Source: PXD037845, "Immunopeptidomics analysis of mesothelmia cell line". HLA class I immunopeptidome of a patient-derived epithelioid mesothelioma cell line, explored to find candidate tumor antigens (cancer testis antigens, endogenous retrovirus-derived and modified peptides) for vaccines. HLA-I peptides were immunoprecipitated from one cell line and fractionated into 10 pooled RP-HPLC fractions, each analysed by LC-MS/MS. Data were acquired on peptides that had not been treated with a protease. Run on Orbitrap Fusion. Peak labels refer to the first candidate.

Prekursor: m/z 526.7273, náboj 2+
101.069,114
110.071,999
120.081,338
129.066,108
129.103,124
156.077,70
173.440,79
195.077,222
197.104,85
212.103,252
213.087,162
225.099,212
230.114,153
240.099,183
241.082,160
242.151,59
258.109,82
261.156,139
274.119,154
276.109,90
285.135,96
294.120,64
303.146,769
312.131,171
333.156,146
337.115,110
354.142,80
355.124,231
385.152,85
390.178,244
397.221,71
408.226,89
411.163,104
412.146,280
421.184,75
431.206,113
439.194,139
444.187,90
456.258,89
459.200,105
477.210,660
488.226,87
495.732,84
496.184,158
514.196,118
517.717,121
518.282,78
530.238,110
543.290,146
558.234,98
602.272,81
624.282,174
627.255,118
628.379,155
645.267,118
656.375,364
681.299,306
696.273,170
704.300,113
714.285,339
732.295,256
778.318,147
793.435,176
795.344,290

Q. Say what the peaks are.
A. {"303.146": "y2", "390.178": "y3", "477.210": "y4", "624.282": "y5", "681.299": "y6", "795.344": "y7", "258.109": "b2", "444.187": "b8^2+", "285.135": "y2-H2O", "459.200": "y4-H2O", "778.318": "y7-NH3", "240.099": "b2-H2O", "241.082": "b2-NH3", "354.142": "b3-H2O", "355.124": "b3-NH3", "411.163": "b4-H2O", "412.146": "b4-NH3", "558.234": "b5-H2O", "645.267": "b6-H2O", "732.295": "b7-H2O", "101.069": "a1", "230.114": "a2", "517.717": "parent-H2O^2+", "197.104": "internal SH-CO", "225.099": "internal SH", "294.120": "internal SSH-H2O", "312.131": "internal SSH", "110.071": "imm. H", "120.081": "imm. F"}

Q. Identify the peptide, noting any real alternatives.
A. QENGFSSHF - 0.99

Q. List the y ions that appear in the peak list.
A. y2, y3, y4, y5, y6 and y7.

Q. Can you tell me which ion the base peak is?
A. m/z 110.071, ion imm. H, the immonium ion of histidine.